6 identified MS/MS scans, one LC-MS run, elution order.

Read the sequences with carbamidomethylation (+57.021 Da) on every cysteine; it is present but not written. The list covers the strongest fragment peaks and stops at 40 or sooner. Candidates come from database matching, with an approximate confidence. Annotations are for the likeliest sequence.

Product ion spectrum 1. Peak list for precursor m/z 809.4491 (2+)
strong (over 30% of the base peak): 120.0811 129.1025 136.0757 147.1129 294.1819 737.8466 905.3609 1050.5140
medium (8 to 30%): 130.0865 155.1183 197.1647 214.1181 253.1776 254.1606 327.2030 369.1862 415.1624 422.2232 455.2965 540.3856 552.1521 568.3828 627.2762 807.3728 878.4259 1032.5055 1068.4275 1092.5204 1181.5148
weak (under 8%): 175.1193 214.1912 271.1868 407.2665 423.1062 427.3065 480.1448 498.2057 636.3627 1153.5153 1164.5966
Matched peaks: 147.1129 y1, 422.2232 y4, 636.3627 y6, 1050.5140 y10, 455.2965 b5, 568.3828 b6, 129.1025 y1-H2O, 130.0865 y1-NH3, 878.4259 y8-H2O, 1032.5055 y10-H2O, 214.1912 a2, 427.3065 a5, 540.3856 a6, 214.1181 internal-AAA, 327.2030 internal-IAAA, 415.1624 internal-PGME
Matches: {"KIAAALPGMETLSSTK": "very likely, 90%"}
Precursor neutral mass: 1616.884 Da

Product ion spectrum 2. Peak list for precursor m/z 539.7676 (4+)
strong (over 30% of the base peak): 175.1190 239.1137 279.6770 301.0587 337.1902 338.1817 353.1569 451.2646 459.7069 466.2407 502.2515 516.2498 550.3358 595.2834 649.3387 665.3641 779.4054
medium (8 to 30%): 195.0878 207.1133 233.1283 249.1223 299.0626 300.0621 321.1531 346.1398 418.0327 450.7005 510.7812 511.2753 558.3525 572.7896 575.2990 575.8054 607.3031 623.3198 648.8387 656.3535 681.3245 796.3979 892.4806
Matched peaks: 175.1190 y1, 338.1817 y2, 451.2646 y3, 550.3358 y4, 665.3641 y5, 796.3979 y6, 195.0878 b2, 459.7069 b8++, 516.2498 b9++, 572.7896 b10++, 321.1531 y2-NH3, 450.7005 b8-H2O++, 607.3031 b11-H2O++
Matches: {"HGDKIDHDILSEMDVLYR": "near certain, 99%"}
Source protein: Sterol 14-demethylase (CYP51G1, Q9SAA9) | Precursor neutral mass: 2155.041 Da

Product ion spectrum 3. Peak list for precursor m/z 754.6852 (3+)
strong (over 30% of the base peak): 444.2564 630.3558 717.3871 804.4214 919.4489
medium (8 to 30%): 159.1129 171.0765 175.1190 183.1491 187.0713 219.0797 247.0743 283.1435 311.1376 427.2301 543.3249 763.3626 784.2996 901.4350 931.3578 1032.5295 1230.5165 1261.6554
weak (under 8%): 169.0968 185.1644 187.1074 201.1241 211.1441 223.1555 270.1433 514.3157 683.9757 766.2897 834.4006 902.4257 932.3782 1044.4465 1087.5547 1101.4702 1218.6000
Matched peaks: 175.1190 y1, 444.2564 y4, 543.3249 y5, 630.3558 y6, 717.3871 y7, 804.4214 y8, 919.4489 y9, 1032.5295 y10, 1218.6000 y12, 247.0743 b2, 784.2996 b6, 931.3578 b7, 1044.4465 b8, 1101.4702 b9, 1230.5165 b10, 427.2301 y4-NH3, 901.4350 y9-H2O, 902.4257 y9-NH3, 766.2897 b6-H2O, 219.0797 a2, 159.1129 internal-SV-CO, 169.0968 internal-PA, 187.0713 internal-GE, 187.1074 internal-SV, 270.1433 internal-PAT, 283.1435 internal-YF-CO, 311.1376 internal-YF
Matches: {"DMMDKYFIGEIDSSSVPATR": "near certain, 99%"}
Source protein: Cytochrome b5 isoform E (CYTB5-E, Q42342) | Precursor neutral mass: 2261.034 Da

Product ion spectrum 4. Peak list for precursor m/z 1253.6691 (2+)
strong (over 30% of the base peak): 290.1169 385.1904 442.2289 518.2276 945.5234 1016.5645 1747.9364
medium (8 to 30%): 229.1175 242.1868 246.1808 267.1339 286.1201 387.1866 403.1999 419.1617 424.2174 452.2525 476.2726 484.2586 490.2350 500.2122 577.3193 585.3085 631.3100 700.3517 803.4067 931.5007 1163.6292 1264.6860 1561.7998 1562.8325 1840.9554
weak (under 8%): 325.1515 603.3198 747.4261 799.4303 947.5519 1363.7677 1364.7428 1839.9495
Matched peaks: 246.1808 y2, 476.2726 y4, 577.3193 y5, 747.4261 y7, 945.5234 y9, 1016.5645 y10, 1163.6292 y11, 1264.6860 y12, 1363.7677 y13, 1747.9364 y17, 229.1175 b2, 387.1866 b4, 518.2276 b5, 631.3100 b6, 1561.7998 b15, 500.2122 b5-H2O, 490.2350 a5, 603.3198 a6, 242.1868 internal-IK, 286.1201 internal-PGM, 290.1169 internal-TGM, 385.1904 internal-PGMV, 403.1999 internal-TGMI, 419.1617 internal-ETGM, 484.2586 internal-PGMVV, 585.3085 internal-PGMVVT
Matches: {"VETGMIKPGMVVTFAPTGLTTEVK": "near certain, 99%"}
Precursor neutral mass: 2505.324 Da

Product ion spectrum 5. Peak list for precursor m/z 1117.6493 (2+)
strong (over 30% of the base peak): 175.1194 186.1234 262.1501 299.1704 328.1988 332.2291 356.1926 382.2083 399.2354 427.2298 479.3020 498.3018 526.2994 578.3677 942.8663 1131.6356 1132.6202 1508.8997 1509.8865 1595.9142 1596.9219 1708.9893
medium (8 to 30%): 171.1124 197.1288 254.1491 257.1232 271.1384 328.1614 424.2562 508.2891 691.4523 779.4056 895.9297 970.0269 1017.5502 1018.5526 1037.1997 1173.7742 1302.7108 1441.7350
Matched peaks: 332.2291 y3, 479.3020 y4, 578.3677 y5, 691.4523 y6, 1173.7742 y10, 1508.8997 y13, 1595.9142 y14, 1708.9893 y15, 171.1124 b2, 299.1704 b4, 427.2298 b6, 526.2994 b7, 1302.7108 b14, 508.2891 b7-H2O, 399.2354 a6, 498.3018 a7, 186.1234 internal-GK, 257.1232 internal-AGAG, 1596.9219 y14 iso1
Matches: {"AVAGAGVLSGYDKLQLIVFGKK": "near certain, 99%"}
Source protein: ADP,ATP carrier protein 1, mitochondrial (AAC1, P31167) | Precursor neutral mass: 2233.284 Da

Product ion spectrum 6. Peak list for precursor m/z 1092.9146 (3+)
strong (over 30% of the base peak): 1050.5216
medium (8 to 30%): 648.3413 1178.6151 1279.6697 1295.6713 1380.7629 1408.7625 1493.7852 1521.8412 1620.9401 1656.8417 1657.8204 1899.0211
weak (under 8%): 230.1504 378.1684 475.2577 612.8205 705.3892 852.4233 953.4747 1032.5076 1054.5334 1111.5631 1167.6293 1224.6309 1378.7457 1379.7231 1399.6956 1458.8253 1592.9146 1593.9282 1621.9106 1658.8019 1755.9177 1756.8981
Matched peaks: 475.2577 y4, 852.4233 y7, 953.4747 y8, 1050.5216 y9, 1178.6151 y10, 1279.6697 y11, 1378.7457 y12, 1493.7852 y13, 1656.8417 y14, 1755.9177 y15, 1054.5334 b10, 1167.6293 b11, 1224.6309 b12, 612.8205 b12++, 1295.6713 b13, 648.3413 b13++, 1408.7625 b14, 1521.8412 b15, 1620.9401 b16, 1899.0211 b18, 1032.5076 y9-H2O, 1380.7629 a14, 1592.9146 a16, 230.1504 internal-TK, 378.1684 internal-VYD, 1593.9282 a16 iso1
Matches: {"AITSAYYRGALGALLVYDVTKPTTFENVSR": "near certain, 99%"}
Precursor neutral mass: 3275.722 Da

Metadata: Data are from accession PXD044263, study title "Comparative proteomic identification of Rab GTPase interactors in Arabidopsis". Material from Arabidopsis thaliana was analysed. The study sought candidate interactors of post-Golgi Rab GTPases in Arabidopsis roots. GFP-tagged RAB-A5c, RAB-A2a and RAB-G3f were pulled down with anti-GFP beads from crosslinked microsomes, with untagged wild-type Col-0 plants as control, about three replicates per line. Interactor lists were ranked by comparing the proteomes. enzyme=trypsin. Instrument for these spectra: Q Exactive.